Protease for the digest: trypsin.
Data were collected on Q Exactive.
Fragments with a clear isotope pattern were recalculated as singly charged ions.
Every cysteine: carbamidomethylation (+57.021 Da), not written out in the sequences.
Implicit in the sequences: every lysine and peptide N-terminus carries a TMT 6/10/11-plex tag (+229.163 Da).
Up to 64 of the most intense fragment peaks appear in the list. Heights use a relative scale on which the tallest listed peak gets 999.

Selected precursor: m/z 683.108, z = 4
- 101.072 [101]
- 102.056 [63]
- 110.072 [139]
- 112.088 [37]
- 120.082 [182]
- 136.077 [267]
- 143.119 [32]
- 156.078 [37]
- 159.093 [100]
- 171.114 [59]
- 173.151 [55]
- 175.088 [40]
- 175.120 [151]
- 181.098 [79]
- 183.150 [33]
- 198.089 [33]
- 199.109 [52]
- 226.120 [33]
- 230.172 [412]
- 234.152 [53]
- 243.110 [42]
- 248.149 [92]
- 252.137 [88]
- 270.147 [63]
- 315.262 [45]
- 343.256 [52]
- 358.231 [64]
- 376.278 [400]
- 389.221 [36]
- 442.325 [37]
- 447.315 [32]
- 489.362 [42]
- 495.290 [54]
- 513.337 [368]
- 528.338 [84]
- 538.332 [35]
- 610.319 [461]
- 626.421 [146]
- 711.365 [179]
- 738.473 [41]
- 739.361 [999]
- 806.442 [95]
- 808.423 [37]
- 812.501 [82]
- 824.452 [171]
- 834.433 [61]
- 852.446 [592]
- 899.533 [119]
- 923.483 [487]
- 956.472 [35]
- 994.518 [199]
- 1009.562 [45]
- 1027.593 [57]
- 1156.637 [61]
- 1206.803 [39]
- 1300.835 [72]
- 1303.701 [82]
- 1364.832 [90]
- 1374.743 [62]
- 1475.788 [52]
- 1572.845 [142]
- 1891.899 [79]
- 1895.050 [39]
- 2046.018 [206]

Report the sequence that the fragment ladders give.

Precursor neutral mass is 2728.403 Da (m/z 683.108, charge state 4+).

y ladder, starting at 19.018 for water plus a proton, read from the C-terminus:
y1 376.278: +357.260 = K(+229.16)
y2 513.337: +137.059 = H
y3 626.421: +113.084 = L/I
y4 812.501: +186.080 = W
y5 899.533: +87.032 = S
y6 1027.593: +128.060 = Q
y7 1156.637: +129.044 = E
y8 1303.701: +147.064 = F
y9 1374.743: +71.042 = A
y10 1475.788: +101.045 = T
y11 1572.845: +97.057 = P
MH+ minus the last y ion: 1156.57 = unidentified residues

b ions: N-terminus first, starting mass one proton (1.007):
b1 358.231: +357.224 = Q with the terminal +229.16
b2 495.290: +137.059 = H
b3 610.319: +115.029 = D
b4 739.361: +129.042 = E
b5 852.446: +113.085 = L/I
b6 923.483: +71.037 = A
b7 994.518: +71.035 = A

Joining the ladders at b 994.518 and y 1572.845: 163.05 = Y

The assignment is QHDELAAYPTAFEQSWLHK, and calculation gives its mass as 2728.401 Da. These steps cannot tell L from I.

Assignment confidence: 0.99
Ion assignments:
| m/z | ion |
|---|---|
| 376.278 | y1 +K |
| 513.337 | y2 +H |
| 626.421 | y3 +L |
| 812.501 | y4 +W |
| 899.533 | y5 +S |
| 1027.593 | y6 +Q |
| 1156.637 | y7 +E |
| 1303.701 | y8 +F |
| 1374.743 | y9 +A |
| 1475.788 | y10 +T |
| 1572.845 | y11 +P |
| 358.231 | b1 +Q |
| 495.290 | b2 +H |
| 248.149 | b2++ |
| 610.319 | b3 +D |
| 739.361 | b4 +E |
| 852.446 | b5 +L |
| 923.483 | b6 +A |
| 994.518 | b7 +A |
| 834.433 | b5-H2O |
| 711.365 | a4 |
| 824.452 | a5 |
| 171.114 | int(PT-CO) |
| 181.098 | int(PT-H2O) |
| 199.109 | int(PT) |
| 252.137 | int(PTA-H2O) |
| 270.147 | int(PTA) |
| 101.072 | imm. Q |
| 102.056 | imm. E |
| 110.072 | imm. H |
| 120.082 | imm. F |
| 136.077 | imm. Y |
| 159.093 | imm. W |
| 230.172 | whole tag |